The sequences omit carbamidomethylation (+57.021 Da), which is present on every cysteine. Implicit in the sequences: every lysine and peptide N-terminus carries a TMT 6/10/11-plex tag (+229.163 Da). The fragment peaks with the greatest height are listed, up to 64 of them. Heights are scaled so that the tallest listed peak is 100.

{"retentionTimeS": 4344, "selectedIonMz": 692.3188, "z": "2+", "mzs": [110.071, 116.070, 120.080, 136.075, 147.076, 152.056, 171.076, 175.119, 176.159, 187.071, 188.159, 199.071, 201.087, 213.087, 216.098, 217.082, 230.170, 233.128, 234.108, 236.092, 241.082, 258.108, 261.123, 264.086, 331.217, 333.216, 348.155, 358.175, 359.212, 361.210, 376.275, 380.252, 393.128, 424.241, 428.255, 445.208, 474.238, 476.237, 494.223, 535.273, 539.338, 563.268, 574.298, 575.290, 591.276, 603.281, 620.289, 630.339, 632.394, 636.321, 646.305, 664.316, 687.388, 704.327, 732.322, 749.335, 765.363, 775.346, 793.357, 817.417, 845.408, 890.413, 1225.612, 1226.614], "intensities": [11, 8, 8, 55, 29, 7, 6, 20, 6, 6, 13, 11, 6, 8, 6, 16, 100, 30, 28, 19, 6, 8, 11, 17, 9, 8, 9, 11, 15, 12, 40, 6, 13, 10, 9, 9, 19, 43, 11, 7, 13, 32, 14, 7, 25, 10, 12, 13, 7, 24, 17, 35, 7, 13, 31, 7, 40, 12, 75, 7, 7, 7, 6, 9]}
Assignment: MDSTEPPYSQ
Confidence: almost certain, 99%
Other possibilities: none found
Mods: only the fixed ones
Precursor error: +0.3 ppm
Cleavages seen: 8 of 9
Precursor neutral mass: 1382.623 Da
Peptide ends: one end was not made by the enzyme
Order taken from the database: P7-Y8
Ion assignments: 147.076 y1, 234.108 y2, 494.223 y4, 591.276 y5, 361.210 b1, 476.237 b2, 563.268 b3, 664.316 b4, 793.357 b5, 890.413 b6, 216.098 y2-18, 217.082 y2-17, 646.305 b4-18, 775.346 b5-18, 333.216 a1, 535.273 a3, 636.321 a4, 765.363 a5, 348.155 PYS internal, 358.175 PPY internal, 445.208 PPYS internal, 136.075 imm(Y), 230.170 cleaved tag

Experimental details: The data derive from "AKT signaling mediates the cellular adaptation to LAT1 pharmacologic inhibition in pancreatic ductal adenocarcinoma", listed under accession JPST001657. Species of origin: Homo sapiens. Sample conditions: strain: MIA PaCa-2; material: cells. Cleavage enzyme: trypsin. Spectra were acquired on Q Exactive.